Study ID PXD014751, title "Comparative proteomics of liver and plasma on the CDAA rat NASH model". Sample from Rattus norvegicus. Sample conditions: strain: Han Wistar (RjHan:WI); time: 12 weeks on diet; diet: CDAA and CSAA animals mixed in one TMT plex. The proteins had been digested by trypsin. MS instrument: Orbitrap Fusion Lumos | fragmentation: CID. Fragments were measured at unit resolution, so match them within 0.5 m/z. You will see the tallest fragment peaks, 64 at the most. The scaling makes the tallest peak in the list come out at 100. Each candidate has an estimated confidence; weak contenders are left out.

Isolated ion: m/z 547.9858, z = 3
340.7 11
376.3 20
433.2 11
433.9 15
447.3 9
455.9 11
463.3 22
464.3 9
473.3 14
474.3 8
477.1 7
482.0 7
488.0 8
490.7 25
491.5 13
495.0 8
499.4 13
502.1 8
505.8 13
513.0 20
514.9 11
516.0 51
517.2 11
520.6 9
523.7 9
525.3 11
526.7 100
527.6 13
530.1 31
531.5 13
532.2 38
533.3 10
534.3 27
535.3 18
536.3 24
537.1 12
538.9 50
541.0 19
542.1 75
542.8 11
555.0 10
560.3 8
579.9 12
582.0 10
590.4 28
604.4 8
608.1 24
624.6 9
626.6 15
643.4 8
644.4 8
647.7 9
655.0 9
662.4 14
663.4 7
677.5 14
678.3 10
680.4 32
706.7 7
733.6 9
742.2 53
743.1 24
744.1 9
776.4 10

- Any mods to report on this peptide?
  Yes. Modification list: a TMT 6/10/11-plex tag on the N-terminus and a TMT 6/10/11-plex tag on K10.

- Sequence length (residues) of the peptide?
  10 residues in total.

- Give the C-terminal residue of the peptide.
  Lysine [K].

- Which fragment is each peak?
  376.3 y1 +K(+229.16); 463.3 y2 +S; 534.3 y3 +A; 662.4 y4 +Q; 776.4 y5 +N; 680.4 b4; 555.0 b7(2+) +WNQ; 590.4 b8(2+) +A; 644.4 y4-H2O; 525.3 b3-H2O; 433.9 b5(2+) or y9(3+); 542.1 precursor-H2O(3+); 464.3 y2 iso1; 663.4 y4 iso1

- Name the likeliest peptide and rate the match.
  1) (+229.16)-ISLHWNQASK(+229.16) - 98%

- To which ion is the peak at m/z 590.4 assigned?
  The ion observed at m/z 590.4 is b8(2+). It represents the first 8 residues (ISLHWNQA), charge 2+.

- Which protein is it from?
  Zinc-alpha-2-glycoprotein (Azgp1, Q63678), residues 230 to 239.

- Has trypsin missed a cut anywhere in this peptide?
  No missed sites.

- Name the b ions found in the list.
  b4, b7 and b8.